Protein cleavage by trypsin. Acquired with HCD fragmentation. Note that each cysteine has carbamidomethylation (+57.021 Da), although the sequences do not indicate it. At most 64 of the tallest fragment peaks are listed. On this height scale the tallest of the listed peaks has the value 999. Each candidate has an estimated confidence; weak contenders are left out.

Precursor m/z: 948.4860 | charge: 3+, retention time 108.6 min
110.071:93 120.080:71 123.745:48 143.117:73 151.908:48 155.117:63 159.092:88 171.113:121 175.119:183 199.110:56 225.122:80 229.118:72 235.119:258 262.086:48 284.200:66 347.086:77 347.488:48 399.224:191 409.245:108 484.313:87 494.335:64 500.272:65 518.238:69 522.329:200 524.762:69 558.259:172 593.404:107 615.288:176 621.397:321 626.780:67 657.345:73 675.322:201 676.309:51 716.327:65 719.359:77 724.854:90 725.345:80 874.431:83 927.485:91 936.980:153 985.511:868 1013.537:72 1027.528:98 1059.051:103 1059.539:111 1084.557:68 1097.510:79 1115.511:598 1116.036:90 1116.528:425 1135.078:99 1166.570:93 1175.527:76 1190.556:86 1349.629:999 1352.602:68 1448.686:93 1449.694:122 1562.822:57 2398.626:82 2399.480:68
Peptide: GIIDLTNM[Oxidation]PPTILVPHPGGTSTPPMDR
Confidence: 99%
PTMs: oxidation on M8
Formula: C124H203N33O39S2
Monoisotopic mass: 2842.4357 Da
Explained intensity: 68%
Residues the ladder does not order: G1-I2, N7-M8, P10-L13, P17-S21, P24-D26
What each peak is: imm(H) = 110.071; a2 = 143.117; b2 = 171.113; y1 = 175.119; internal ID = 229.118; internal PH = 235.119; internal NM[Oxidation] = 262.086; b3 = 284.200; b4 = 399.224; internal PPTI = 409.245; y4 = 518.238; internal PPTIL = 522.329; y11++ = 558.259; y5 = 615.288; internal PPTILV = 621.397; y12++ = 626.780; y13++ = 675.322; y6 = 716.327; y14++ = 724.854; b8 = 874.431; y18++ = 936.980; y19++ = 985.511; y11-H2O = 1097.510; y11 = 1115.511; y21++ = 1116.036; y22++ = 1166.570; y13 = 1349.629; y14 = 1448.686; y14 13C = 1449.694